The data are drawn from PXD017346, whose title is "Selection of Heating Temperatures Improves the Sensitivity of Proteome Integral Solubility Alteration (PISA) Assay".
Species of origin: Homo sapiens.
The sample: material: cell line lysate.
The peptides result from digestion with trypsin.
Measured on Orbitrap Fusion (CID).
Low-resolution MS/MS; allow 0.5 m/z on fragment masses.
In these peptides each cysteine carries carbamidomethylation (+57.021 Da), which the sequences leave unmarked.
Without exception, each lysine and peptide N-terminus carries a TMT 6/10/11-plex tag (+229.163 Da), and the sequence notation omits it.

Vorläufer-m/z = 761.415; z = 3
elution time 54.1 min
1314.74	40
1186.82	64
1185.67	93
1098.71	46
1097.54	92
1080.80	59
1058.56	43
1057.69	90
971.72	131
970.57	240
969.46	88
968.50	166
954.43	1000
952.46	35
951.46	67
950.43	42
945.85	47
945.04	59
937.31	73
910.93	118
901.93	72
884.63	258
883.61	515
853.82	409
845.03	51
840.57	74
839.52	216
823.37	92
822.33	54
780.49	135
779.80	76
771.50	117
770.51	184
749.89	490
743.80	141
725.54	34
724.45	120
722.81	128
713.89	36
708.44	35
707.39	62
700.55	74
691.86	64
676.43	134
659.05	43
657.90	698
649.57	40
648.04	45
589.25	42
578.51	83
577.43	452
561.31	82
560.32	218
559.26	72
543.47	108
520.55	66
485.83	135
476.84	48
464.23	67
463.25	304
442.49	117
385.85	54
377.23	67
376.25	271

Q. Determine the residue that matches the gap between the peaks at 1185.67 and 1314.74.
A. Taking the difference yields 129.07, in agreement with glutamate (E), residue mass 129.04.

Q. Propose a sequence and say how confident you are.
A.
- SLLNLLSSQEEDFNSK (near certain, 99%)

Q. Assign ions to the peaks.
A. b(15)++ (954.43), b(10)++ (657.90), b(6) (883.61), y(3) (577.43), b(13)++ (853.82), y(2) (463.25), y(1) (376.25), b(6) isotope (884.63), b(7) (970.57), y(3)-NH3 (560.32), y(5) (839.52), b(5) (770.51), y(6) (968.50), b(7)++ (485.83), b(7) isotope (971.72), b(11)++ (722.81), y(4) (724.45), b(14)++ (910.93), b(6)++ (442.49), b(5) isotope (771.50), b(3) (543.47), b(9) (1185.67), y(7) (1097.54), b(8) (1057.69), y(6) isotope (969.46), y(3) isotope (578.51), y(3)-NH3 isotope (561.31), y(10)++ (700.55), y(5) isotope (840.57), y(6)-NH3 (951.46), y(1) isotope (377.23), y(2) isotope (464.23), b(9) isotope (1186.82), y(4)-NH3 (707.39), b(15)-H2O++ (945.04), y(7) isotope (1098.71), b(8) isotope (1058.56), y(6)-H2O (950.43), b(10) (1314.74), y(4)-NH3 isotope (708.44), y(6)-NH3 isotope (952.46), y(4) isotope (725.54)

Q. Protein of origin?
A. Fanconi anemia group I protein (FANCI, Q9NVI1), residues 965 to 980.

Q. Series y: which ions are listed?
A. y1, y2, y3, y4, y5, y6, y7 and y10.

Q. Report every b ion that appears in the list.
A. b3, b5, b6, b7, b8, b9, b10, b11, b13, b14 and b15.